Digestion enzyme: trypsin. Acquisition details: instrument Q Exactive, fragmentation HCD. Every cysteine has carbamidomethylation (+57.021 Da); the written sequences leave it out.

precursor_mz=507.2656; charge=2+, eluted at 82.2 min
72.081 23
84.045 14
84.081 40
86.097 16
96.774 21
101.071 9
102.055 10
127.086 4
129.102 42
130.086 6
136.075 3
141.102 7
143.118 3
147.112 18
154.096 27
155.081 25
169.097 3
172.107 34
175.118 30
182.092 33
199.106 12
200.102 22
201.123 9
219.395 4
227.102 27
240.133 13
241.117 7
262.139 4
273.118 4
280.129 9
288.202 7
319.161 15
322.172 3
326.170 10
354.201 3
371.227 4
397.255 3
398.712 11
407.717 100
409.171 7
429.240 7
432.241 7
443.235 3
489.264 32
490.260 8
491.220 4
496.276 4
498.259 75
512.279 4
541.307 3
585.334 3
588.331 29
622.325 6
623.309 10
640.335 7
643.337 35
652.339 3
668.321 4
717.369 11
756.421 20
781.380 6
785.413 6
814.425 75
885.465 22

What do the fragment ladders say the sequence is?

The uncharged mass of the precursor at m/z 507.2656 (2+) is 1012.517 Da.

y-ion series, C-terminus onward, starting at 19.018 (water plus a proton):
y1 147.112: +128.094 = K
y2 262.139: +115.027 = D
y3 319.161: +57.022 = G
y4 432.241: +113.080 = L/I
y5 489.264: +57.023 = G
y6 588.331: +99.067 = V
y7 717.369: +129.038 = E
y8 814.425: +97.056 = P
y9 885.465: +71.040 = A
Mass difference, last y ion to MH+: 128.06 = Q

Peptide match QAPEVGIGDK; calc. mass 1012.519 Da. Note that the steps do not separate L from I.

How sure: 99%
Assigned peaks: Imm-V 72.081, Imm-E-18 84.045, Imm-K-17 84.081, Imm-L/I 86.097, a1 101.071, Imm-E 102.055, y1-18 129.102, y1-17 130.086, internal AP-28 141.102, y1 147.112, internal AP 169.097, a2 172.107, b2-18 182.092, internal PE-28 199.106, b2 200.102, internal PE 227.102, y2 262.139, b3-17 280.129, y3 319.161, internal PEV 326.170, y8-18^2+ 398.712, y8^2+ 407.717, b4-17 409.171, y4 432.241, y9^2+ 443.235, y5 489.264, internal PEVGI 496.276, precursor-18^2+ 498.259, y6 588.331, y7 717.369, y8 814.425, y9 885.465